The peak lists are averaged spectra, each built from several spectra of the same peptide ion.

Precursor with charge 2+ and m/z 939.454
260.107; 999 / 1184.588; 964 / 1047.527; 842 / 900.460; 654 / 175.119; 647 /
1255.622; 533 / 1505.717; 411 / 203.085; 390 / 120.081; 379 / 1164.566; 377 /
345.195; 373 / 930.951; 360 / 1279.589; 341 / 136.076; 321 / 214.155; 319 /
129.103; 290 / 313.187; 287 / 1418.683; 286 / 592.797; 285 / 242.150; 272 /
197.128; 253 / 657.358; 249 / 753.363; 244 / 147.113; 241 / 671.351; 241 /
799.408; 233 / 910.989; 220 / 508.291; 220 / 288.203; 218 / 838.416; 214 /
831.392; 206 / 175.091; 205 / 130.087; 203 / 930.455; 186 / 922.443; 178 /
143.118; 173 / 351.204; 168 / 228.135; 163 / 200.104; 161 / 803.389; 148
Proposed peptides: {"MAGLSYAHFTQYGYLR": 0.99}
PTMs: none | Share of listed intensity explained: 68% | Cleavages seen: 13 of 15 | Protein: MltA-interacting protein (mipA, P0A908) | Location: 110-125 | Protein's organism: Escherichia coli | Residues whose order the peaks leave open: M1-A2, G13-Y14
Assignments:
175.119 y1
288.203 y2
508.291 y4
671.351 y5
799.408 y6
900.460 y7
1047.527 y8
1184.588 y9
592.797 y9++
1255.622 y10
1418.683 y11
1505.717 y12
753.363 y12++
838.416 y14++
203.085 b2
260.107 b3
175.091 a2
930.455 precursor-H2O++
930.951 precursor-NH3++
242.150 AGL internal
120.081 imm. F
136.076 imm. Y

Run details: In terms of species, the sample is from Escherichia coli. Acquired with HCD fragmentation.